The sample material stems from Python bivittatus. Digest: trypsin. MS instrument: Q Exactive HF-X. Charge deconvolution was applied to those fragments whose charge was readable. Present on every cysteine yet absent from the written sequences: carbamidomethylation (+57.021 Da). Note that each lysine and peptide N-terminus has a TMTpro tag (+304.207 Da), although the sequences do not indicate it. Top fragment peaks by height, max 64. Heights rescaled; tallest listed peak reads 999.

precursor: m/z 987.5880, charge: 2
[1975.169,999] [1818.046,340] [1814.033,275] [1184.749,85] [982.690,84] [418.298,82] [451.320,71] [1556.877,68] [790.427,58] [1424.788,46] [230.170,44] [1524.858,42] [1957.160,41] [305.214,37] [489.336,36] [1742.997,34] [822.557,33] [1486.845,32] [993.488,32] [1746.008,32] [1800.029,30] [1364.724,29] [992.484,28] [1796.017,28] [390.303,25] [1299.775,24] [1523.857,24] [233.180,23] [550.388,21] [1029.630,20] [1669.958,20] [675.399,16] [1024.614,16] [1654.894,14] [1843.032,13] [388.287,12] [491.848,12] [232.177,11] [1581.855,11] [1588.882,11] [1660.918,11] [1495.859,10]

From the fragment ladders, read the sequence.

Charge 2+ and m/z 987.5880 put the neutral mass of the precursor at 1973.161 Da.

From a start of water plus a proton (19.018), the y ions read from the C-terminal end:
y1 451.320: +432.302 = K(+304.21)
y2 550.388: +99.068 = V
y3 982.690: +432.302 = K(+304.21)
y5 1184.749: +202.059 = tentatively A + M, or D + S, order unknown
y6 1299.775: +115.026 = D
y(n) 1556.877: +257.102 = tentatively A + W, or C(+57.02) + P, or E + Q, order unknown
From the final y ion to the full peptide (MH+): 417.29 = L/I with the terminal +304.21

b ions read from the N-terminal end; the starting point is a proton (1.007):
b1 418.298: +417.291 = L/I with the terminal +304.21
b2 489.336: +71.038 = A
b(n) 675.399: +186.063 = tentatively W, or A + D, or E + G, order unknown
b(n) 790.427: +115.028 = D
b(n) 992.484: +202.057 = tentatively D + S, order unknown
b(n) 1424.788: +432.304 = K(+304.21)
b(n) 1523.857: +99.069 = V
Step from the final b ion to the whole peptide (MH+ - H2O): 432.30 = K(+304.21)

Partial sequence: LA<gap 186.063>D<gap 202.057>KVK. Each L may be isoleucine.

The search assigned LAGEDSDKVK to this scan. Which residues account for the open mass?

GE weighs 186.064, for the gap of 186.063.
SD weighs 202.059, for the gap of 202.057.
Its calculated mass is 1973.161 Da, and the precursor gives 1973.161.

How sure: confident, 99%
Peak identities:
mz,ion
451.320,y1+
550.388,y2+
982.690,y3+
1184.749,y5+
1299.775,y6+
1556.877,y9+
418.298,b1+
489.336,b2+
675.399,b4+
790.427,b5+
992.484,b7+
1424.788,b8+
1523.857,b9+
390.303,a1+
1495.859,a9+
305.214,cleaved tag
993.488,b7+ 13C
1524.858,b9+ 13C